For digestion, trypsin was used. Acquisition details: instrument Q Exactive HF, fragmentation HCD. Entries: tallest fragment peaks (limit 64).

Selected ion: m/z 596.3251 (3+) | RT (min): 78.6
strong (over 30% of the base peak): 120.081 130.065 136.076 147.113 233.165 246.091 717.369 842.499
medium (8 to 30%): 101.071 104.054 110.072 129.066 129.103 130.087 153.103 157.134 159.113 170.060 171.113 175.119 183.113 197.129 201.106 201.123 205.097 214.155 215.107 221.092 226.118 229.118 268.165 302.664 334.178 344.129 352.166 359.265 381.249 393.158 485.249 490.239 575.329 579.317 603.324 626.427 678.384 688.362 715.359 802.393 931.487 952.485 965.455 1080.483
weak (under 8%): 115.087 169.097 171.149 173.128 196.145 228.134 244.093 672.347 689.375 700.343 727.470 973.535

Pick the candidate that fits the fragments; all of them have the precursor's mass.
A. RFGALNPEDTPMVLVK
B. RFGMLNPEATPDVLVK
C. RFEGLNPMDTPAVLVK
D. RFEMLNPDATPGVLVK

C; RFEGLNPMDTPAVLVK.

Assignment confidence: very strong
Assignments:
mz,ion
717.369,b6
120.081,F immonium
842.499,y8
147.113,y1
603.324,b5
129.103,y1-H2O
490.239,b4
104.054,M immonium
626.427,y6
130.087,y1-NH3
344.129,PMD internal
268.165,PAV internal
381.249,PAVL internal
359.265,y3
575.329,a5
727.470,y7
973.535,y9
689.375,a6
700.343,b6-NH3